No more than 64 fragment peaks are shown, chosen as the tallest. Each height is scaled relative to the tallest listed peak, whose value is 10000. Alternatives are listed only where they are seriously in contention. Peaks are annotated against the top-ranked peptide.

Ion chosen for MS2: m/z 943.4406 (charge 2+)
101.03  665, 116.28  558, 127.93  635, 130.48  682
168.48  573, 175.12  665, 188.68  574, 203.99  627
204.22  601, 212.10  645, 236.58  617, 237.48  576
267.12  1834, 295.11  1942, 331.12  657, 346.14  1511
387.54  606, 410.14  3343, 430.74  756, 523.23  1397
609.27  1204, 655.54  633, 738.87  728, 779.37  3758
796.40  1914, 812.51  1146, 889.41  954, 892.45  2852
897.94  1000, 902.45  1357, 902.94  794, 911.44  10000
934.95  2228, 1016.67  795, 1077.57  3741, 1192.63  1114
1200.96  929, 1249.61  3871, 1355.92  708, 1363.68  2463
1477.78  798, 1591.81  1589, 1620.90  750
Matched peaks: y1 +R at 175.12, y5 at 609.27, y7 +GL at 779.37, y8 +L at 892.45, y10 +GK at 1077.57, y12 +GD at 1249.61, y13 +N at 1363.68, y14²⁺ +L at 738.87, y15²⁺ +D at 796.40, b2 +M(ox)F at 295.11, b3 +D at 410.14, b4 +L at 523.23, b3-CH4SO at 346.14, a2 at 267.12, precursor-CH4SO²⁺ at 911.44, precursor-NH3²⁺ at 934.95
Putative IDs:
#1 M(ox)FDLNGDGKLGLSEMSR	0.99
Modifications: oxidation on M1
Molecular formula: C78H128N22O28S2
Protein match: Calretinin (CALB2, P22676)
Protein positions: 162-178
Observed mass: 1884.867 Da

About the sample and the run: Species sampled: Homo sapiens. The protease here was trypsin. Fragmentation used: HCD.